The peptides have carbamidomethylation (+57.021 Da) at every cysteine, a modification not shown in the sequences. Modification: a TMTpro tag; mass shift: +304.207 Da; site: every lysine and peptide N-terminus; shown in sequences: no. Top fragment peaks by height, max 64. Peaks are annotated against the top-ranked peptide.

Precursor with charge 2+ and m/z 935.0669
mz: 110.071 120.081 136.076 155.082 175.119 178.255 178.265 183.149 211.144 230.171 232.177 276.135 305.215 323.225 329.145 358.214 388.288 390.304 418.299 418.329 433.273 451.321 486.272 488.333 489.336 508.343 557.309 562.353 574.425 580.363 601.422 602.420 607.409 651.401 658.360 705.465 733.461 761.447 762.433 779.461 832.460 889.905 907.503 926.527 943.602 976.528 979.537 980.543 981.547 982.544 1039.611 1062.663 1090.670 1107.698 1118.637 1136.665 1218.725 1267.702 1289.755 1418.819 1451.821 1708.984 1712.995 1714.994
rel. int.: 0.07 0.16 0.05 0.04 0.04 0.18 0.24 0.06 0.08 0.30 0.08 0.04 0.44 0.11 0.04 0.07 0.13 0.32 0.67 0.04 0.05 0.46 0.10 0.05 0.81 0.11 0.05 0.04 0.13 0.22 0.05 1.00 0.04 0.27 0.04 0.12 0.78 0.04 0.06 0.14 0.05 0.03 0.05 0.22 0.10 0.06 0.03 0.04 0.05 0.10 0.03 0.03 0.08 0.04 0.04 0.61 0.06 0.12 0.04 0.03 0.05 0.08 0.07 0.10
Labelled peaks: imm. F (120.081), int. PL-CO (183.149), int. PL (211.144), int. FQ (276.135), intact tag (305.215), int. QAE (329.145), int. PLF (358.214), a1 (390.304), b1 (418.299), y1 (451.321), int. PLFQ (486.272), b2 (489.336), int. PLFQA (557.309), y2-H2O (562.353), a3 (574.425), y2 (580.363), b3 (602.420), y3 (651.401), a4 (705.465), b4 (733.461), y4-H2O (761.447), y4-NH3 (762.433), y4 (779.461), y5 (926.527), b6 (943.602), y6 (1039.611), b7 (1090.670), y7 (1136.665), b8 (1218.725), y8 (1267.702), b9 (1289.755), y10 (1451.821)
Candidate: IALMPLFQAEK - firm, 99%
Chemical formula: C75[13C]14H147N15[15N]4O21S
Explained intensity: 76%
Bonds covered: 10 of 10
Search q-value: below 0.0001
Protein's organism: Mus musculus
Neutral mass: 1868.119 Da
Residues whose order the peaks leave open: none

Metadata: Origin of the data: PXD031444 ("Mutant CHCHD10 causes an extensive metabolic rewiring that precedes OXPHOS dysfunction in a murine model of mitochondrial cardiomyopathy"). The sample derives from Mus musculus. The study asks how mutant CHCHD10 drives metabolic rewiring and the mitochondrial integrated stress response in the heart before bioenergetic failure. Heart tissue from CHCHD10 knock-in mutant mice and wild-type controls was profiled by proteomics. Proteolytic enzyme: trypsin. The fragmentation method was HCD, and the measurements were made on Orbitrap Fusion Lumos.